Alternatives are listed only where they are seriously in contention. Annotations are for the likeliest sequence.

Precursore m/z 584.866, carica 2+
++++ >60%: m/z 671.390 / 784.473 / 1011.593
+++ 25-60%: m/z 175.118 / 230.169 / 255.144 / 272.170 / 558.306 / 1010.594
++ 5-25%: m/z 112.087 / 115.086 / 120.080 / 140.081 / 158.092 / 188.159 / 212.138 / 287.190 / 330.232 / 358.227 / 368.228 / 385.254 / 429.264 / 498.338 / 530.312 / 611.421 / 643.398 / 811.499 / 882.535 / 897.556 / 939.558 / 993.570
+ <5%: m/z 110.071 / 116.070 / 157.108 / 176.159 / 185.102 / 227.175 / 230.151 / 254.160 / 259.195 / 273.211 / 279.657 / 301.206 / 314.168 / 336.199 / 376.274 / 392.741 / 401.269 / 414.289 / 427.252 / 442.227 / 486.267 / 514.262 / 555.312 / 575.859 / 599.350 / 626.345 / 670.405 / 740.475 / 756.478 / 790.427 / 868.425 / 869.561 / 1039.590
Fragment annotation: 175.118 [y1], 272.170 [y2], 385.254 [y3], 498.338 [y4], 611.421 [y5], 811.499 [y7], 882.535 [y8], 287.190 [b1], 358.227 [b2], 429.264 [b3], 558.306 [b4], 671.390 [b5], 784.473 [b6], 897.556 [b7], 157.108 [y1-H2O], 158.092 [y1-NH3], 254.160 [y2-H2O], 255.144 [y2-NH3], 368.228 [y3-NH3], 259.195 [a1], 330.232 [a2], 401.269 [a3], 530.312 [a4], 643.398 [a5], 756.478 [a6], 869.561 [a7], 575.859 [precursor-H2O++], 227.175 [internal-IL], 314.168 [internal-AEI], 427.252 [internal-AEIL], 112.087 [imm. R-NH3], 230.169 [cleaved tag]
Best candidate: [TMT6plex]-GAAEILLPR [almost certain, 99%]
Chemical formula: C50[13C]4H94N13[15N]O14
Cleavages seen: 8 of 8
Observed mass: 1167.717 Da

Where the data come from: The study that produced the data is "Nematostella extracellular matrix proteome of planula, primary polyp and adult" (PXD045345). Source species: Nematostella vectensis. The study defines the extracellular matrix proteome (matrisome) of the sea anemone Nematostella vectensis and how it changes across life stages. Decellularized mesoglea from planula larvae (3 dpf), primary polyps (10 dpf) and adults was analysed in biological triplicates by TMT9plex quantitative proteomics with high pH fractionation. Sample details: material: decellularized mesoglea (extracellular matrix). Digestion protease: trypsin. The instrument used was Q Exactive.